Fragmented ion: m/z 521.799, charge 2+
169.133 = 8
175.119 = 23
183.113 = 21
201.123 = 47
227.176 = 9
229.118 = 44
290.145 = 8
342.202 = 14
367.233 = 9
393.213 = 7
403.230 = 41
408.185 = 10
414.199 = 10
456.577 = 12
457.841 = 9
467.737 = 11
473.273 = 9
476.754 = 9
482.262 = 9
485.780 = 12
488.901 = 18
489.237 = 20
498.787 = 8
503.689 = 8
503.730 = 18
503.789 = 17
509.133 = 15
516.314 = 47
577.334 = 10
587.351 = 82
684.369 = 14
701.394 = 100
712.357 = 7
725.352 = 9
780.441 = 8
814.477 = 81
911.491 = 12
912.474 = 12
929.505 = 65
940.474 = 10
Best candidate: LDLNALLDR (confidence 99%)
Modified residues: none; Chemical formula: C45H79N13O15; Explained intensity: 69%; Bond coverage: 8 of 8; Protein: KOW motif domain-containing protein (TGME49_233000, S8GAM4); Protein positions: 368-376; Organism: Toxoplasma gondii; Measured neutral mass: 1041.583 Da
Peak labels: y1 = 175.119, a2 = 201.123, int(LL) = 227.176, b2 = 229.118, y2 = 290.145, b3 = 342.202, y3 = 403.230, int(DLNA) = 414.199, y4 = 516.314, y5 = 587.351, y6-NH3 = 684.369, y6 = 701.394, y7 = 814.477, y8-H2O = 911.491, y8-NH3 = 912.474, y8 = 929.505

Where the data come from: Source organism: Toxoplasma gondii ME49. Proximity-labelling proteomics in Toxoplasma gondii to map protein neighbourhoods of the inner conoid. CF5-TurboID samples were compared with cytosolic TurboID controls, and N- and C-terminal ICAT TurboID fusions were compared with matching controls, with two to three biological replicates each. Biotinylated proteins enriched on streptavidin magnetic beads, separated by SDS-PAGE, in-gel reduced, alkylated and trypsin-digested; peptides analysed by LC-MS/MS on Orbitrap Astral and Orbitrap Eclipse. Conditions of this sample: extract: streptavidin enrichment of biotinylated proteins, in-gel tryptic digest. Digestion: trypsin.